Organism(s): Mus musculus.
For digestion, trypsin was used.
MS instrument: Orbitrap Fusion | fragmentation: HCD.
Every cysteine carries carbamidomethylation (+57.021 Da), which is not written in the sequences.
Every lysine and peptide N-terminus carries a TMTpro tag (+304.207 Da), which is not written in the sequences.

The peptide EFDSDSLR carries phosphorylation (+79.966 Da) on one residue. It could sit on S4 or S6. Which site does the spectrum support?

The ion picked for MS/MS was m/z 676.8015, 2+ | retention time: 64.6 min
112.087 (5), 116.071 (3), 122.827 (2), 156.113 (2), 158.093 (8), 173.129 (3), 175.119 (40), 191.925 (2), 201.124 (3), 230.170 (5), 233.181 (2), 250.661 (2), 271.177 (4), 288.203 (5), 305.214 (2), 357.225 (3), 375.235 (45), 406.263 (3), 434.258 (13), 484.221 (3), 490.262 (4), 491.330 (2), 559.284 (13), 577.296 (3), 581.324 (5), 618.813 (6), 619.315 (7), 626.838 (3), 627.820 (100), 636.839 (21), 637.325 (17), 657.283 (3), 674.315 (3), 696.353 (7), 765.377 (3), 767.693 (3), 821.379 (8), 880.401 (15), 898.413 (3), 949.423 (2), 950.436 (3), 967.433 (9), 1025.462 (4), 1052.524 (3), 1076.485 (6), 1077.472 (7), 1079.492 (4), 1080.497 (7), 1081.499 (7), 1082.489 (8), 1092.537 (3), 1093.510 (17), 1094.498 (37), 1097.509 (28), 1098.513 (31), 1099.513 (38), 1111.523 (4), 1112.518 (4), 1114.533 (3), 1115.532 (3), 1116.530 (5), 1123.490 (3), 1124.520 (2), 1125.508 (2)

The modified residue is S4: EFDS(ph)DSLR. S4 accounts for y3 at 375.235 and y4 at 490.262, which S6 cannot do.

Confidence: high
Annotation: y1 (175.12) | y2 (288.20) | y3 (375.24) | y4 (490.26) | b1 (434.26) | b2 (581.32) | b3 (696.35) | y1-NH3 (158.09) | y2-NH3 (271.18) | y3-H2O (357.23) | y5-H3PO4 (559.28) | y6-H3PO4 (674.32) | y7-H3PO4 (821.38) | b4-H3PO4 (765.38) | b5-H3PO4 (880.40) | b6-H3PO4 (967.43) | a1 (406.26) | precursor-H3PO4^2+ (627.82) | int(SL-CO) (173.13) | int(SL) (201.12) | imm R-NH3 (112.09) | whole tag (305.21)